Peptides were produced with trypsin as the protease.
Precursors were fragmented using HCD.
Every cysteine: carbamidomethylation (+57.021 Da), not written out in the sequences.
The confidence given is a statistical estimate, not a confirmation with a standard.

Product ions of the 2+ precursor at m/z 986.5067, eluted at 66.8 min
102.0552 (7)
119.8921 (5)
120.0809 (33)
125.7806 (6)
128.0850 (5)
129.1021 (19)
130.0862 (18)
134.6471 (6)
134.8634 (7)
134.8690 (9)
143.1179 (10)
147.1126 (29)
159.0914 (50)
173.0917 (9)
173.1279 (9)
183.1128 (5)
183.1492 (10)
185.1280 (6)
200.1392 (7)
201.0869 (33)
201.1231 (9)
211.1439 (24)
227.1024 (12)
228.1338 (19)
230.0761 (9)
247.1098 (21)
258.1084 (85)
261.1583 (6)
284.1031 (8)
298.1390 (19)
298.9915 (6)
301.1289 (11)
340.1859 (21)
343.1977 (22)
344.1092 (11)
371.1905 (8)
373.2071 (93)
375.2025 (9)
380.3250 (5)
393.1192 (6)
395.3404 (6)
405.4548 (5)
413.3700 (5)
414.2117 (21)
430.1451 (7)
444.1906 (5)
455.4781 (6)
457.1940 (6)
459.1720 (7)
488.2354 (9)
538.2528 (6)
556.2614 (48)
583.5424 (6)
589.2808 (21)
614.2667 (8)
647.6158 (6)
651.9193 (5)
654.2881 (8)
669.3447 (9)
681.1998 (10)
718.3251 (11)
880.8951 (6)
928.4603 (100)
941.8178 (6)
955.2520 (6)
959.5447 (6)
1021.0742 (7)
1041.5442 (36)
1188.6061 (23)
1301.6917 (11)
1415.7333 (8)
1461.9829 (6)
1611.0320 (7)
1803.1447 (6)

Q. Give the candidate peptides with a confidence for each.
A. AEGLWNLFLPLETDPEK [99%]

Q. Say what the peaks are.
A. imm. E at 102.0552 | imm. F at 120.0809 | y1-H2O at 129.1021 | y1-NH3 at 130.0862 | y1 at 147.1126 | imm. W at 159.0914 | a2 at 173.0917 | LP-CO internal at 183.1492 | NL-CO internal at 200.1392 | b2 at 201.0869 | LP internal at 211.1439 | PE internal at 227.1024 | NL internal at 228.1338 | b3 at 258.1084 | LF internal at 261.1583 | WN internal at 301.1289 | PLE internal at 340.1859 | a4 at 343.1977 | b4 at 371.1905 | y3 at 373.2071 | NLF internal at 375.2025 | LWN internal at 414.2117 | y4 at 488.2354 | PLETD internal at 556.2614 | y5 at 589.2808 | b6-NH3 at 654.2881 | y6 at 718.3251 | y8 at 928.4603 | y9 at 1041.5442 | y10 at 1188.6061 | y11 at 1301.6917 | y12 at 1415.7333

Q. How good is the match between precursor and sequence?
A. Calculation gives m/z 986.5067, hence an error of 0.0 ppm.